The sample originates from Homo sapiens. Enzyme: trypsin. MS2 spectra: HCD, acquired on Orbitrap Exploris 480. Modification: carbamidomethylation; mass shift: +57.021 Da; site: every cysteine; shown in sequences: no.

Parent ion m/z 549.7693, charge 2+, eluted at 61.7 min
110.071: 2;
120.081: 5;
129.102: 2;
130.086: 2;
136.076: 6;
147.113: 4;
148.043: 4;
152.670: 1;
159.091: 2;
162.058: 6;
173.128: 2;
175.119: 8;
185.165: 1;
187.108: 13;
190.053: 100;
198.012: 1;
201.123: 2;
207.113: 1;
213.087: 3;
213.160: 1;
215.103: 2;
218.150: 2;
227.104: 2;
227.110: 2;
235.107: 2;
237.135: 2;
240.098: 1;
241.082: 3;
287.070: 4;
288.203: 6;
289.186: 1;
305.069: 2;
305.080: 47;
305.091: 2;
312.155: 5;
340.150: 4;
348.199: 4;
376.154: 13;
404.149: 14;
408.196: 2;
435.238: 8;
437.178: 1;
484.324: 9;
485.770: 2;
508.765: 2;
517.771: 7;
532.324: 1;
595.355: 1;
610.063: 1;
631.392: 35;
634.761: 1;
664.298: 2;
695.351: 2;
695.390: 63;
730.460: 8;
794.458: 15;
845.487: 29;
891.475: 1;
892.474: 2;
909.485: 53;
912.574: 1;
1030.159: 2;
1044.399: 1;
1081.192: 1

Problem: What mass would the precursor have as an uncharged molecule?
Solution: (m/z − 1.00728) × 2 = 1097.524 Da.

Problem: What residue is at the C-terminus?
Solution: It is arginine (R).

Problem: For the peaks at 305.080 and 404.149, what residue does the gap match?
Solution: Subtraction gives 99.069, which matches the residue mass of valine (V) (99.068).

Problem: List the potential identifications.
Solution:
* [Acetyl]-M[Oxidation]DVFLM[Oxidation]IR 0.99

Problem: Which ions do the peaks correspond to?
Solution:
190.053,b1
695.390,y5
909.485,y7
305.080,b2
631.392,y5-CH4SO
845.487,y7-CH4SO
794.458,y6
404.149,b3
187.108,internal-DV-CO
376.154,a3
484.324,y4-CH4SO
435.238,y3
175.119,y1
730.460,y6-CH4SO
517.771,p-CH4SO++
162.058,a1
288.203,y2
120.081,imm. F
348.199,y5++
287.070,b2-H2O
340.150,b3-CH4SO
241.082,b2-CH4SO
215.103,internal-DV
408.196,internal-FLM[Oxidation]
892.474,y7-H2O M+1
664.298,b5
891.475,y7-H2O

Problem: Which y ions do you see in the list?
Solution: y1, y2, y3, y5, y6 and y7.

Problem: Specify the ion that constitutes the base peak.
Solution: The ion b1 accounts for m/z 190.053: the first residue (M), charge 1+.

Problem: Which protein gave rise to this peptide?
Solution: Elongin-B (ELOB, Q15370), residues 1 to 8.